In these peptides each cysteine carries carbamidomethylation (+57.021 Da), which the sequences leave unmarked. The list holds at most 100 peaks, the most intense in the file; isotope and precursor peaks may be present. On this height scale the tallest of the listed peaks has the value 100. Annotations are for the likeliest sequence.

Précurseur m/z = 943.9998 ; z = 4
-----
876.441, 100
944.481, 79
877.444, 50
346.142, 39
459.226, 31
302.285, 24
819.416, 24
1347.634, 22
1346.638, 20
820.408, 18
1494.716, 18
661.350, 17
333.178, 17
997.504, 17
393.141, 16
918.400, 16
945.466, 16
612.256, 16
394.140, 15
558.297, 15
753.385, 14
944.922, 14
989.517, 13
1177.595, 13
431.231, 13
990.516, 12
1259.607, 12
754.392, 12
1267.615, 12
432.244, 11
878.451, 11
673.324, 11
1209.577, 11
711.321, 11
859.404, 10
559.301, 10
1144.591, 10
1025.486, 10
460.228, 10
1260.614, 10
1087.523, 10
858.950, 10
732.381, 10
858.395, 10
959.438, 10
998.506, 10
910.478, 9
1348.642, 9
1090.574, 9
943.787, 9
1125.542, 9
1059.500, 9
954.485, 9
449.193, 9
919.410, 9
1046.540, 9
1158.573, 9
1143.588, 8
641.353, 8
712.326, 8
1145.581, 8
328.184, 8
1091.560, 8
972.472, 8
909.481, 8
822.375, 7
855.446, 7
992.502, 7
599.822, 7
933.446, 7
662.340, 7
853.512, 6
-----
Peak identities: 328.184 -> internal-VDL, 333.178 -> y_3, 346.142 -> b_3, 431.231 -> a_4, 432.244 -> y_4, 459.226 -> b_4, 460.228 -> b_4 13C, 558.297 -> b_5, 559.301 -> b_5 13C, 661.350 -> y_6, 673.324 -> b_6, 732.381 -> y_7, 819.416 -> y_8, 859.404 -> y_9-NH3, 876.441 -> y_9, 877.444 -> y_9 13C, 878.451 -> y_9 13C2, 972.472 -> b_9, 989.517 -> y_10, 990.516 -> y_10 13C, 1090.574 -> y_11, 1177.595 -> y_12
Top hit: MVDLVDPTTLILLTNSPVKSDTELSTLGSATQVGEK [very likely, 90%]
Modifications: none
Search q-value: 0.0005
Organism: Ectocarpus siliculosus
Precursor neutral mass: 3771.970 Da
Stretches of unproven order: M1-D3, P7-T9, L10-L24, T31-Q32, G34-K36

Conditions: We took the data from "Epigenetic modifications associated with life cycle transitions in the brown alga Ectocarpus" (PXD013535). organism=Ectocarpus siliculosus. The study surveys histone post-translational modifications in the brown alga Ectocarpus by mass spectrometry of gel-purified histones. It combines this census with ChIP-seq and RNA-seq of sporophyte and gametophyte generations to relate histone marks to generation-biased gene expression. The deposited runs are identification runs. Recorded for this sample: strain: Ec32; material: histones from isolated nuclei; extract: acid-extracted histones, SDS-PAGE gel band, protease digest. Peptides were generated by digestion with trypsin. Spectra from Q Exactive HF-X, fragmentation method HCD.